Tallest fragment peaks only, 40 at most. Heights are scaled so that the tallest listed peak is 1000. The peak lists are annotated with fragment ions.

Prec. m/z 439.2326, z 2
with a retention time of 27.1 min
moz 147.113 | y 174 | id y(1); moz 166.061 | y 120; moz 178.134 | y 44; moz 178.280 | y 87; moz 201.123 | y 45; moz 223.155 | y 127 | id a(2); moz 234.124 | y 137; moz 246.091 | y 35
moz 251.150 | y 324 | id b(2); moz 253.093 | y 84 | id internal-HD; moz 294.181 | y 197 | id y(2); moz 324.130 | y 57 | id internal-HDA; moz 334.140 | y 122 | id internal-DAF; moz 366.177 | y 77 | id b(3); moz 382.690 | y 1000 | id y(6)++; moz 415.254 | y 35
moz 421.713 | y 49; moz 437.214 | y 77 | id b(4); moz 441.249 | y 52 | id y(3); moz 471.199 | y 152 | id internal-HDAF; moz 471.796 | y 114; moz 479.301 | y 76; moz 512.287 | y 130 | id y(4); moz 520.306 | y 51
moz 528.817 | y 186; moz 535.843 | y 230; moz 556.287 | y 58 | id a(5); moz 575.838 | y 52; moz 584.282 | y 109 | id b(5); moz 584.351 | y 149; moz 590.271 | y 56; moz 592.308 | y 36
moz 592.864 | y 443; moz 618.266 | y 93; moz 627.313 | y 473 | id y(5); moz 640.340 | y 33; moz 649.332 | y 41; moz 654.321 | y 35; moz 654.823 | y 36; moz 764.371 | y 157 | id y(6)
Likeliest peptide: LHDAFFK
Reliability: very strong, 99%
Mods: none
Molecular formula: C43H60N10O10
Bonds covered: 6 of 6
Neutral mass: 876.451 Da
Order not shown by the fragments: none

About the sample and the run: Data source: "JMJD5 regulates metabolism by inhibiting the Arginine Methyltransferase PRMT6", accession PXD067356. Organisms in this study: Homo sapiens and Mus musculus. For digestion, trypsin was used. The peptide ions were fragmented by HCD; the mass spectrometer was Orbitrap Fusion Lumos.